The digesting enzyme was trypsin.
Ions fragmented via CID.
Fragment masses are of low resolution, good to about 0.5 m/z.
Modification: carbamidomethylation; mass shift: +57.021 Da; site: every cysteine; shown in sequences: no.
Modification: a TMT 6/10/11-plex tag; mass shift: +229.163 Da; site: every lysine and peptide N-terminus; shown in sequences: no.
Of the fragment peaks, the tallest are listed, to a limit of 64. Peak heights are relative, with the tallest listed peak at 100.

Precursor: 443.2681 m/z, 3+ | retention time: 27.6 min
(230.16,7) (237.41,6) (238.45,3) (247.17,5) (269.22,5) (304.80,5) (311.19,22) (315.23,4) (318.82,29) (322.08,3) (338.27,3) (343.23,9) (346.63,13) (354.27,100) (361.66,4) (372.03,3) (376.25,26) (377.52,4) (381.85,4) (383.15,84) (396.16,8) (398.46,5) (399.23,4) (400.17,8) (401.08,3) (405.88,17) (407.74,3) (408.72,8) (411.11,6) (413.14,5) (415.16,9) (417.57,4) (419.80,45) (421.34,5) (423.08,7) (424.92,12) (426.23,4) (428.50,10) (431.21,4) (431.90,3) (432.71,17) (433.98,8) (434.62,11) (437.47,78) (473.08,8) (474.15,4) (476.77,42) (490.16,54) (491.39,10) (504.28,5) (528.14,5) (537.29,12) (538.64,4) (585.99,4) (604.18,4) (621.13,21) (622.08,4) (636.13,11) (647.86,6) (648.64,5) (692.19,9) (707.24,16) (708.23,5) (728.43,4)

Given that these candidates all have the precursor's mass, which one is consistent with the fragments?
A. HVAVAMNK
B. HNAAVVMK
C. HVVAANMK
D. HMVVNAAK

Answer: A
Matched b and y fragment ions: 16 for A, 4 for B, 13 for C and 3 for D.

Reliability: almost certain, 99%
Fragment assignments: y3 2+ 311.19; b4 2+ 318.82; y4 2+ 346.63; b5 2+ 354.27; y1 376.25; y5 2+ 396.16; b6 2+ 419.80; precursor-H2O 3+ 437.47; b7 2+ 476.77; y2 490.16; b3 537.29; y3 621.13; y3 isotope 622.08; b4 636.13; y4 692.19; b5 707.24; b5 isotope 708.23